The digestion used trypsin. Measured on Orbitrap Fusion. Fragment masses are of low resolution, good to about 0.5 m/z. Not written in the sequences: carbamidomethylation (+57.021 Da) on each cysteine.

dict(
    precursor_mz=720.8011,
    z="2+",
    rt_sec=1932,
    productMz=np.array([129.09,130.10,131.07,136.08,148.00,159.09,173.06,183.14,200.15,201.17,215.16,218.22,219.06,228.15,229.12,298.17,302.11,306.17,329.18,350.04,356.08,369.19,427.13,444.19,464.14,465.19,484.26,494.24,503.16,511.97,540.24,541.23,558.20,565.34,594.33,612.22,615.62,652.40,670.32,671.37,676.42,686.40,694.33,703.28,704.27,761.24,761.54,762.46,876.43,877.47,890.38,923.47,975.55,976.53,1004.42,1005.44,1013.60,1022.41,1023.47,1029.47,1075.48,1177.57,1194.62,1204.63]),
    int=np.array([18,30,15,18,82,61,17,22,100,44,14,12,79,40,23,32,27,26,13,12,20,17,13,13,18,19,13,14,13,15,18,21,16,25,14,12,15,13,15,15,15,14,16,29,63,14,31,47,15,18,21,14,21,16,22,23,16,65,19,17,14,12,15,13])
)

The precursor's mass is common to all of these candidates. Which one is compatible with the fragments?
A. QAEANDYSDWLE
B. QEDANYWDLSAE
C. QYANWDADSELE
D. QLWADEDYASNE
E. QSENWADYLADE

B; QEDANYWDLSAE. Per candidate, the matched b and y ions number 3 for A, 6 for B, 1 for C, 2 for D and 1 for E.

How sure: confident
Peaks accounted for:
ion	m/z
y1-H2O	130.10
imm. Y	136.08
y1	148.00
imm. W	159.09
y2	219.06
y3	306.17
b3-NH3	356.08
b4-NH3	427.13
b4	444.19
b5-H2O	540.24
b5-NH3	541.23
b5	558.20
b6-H2O	703.28
b6-NH3	704.27
b7-NH3	890.38
b8-H2O	1004.42
b8-NH3	1005.44
b8	1022.41
b8 M+1	1023.47
b10-H2O	1204.63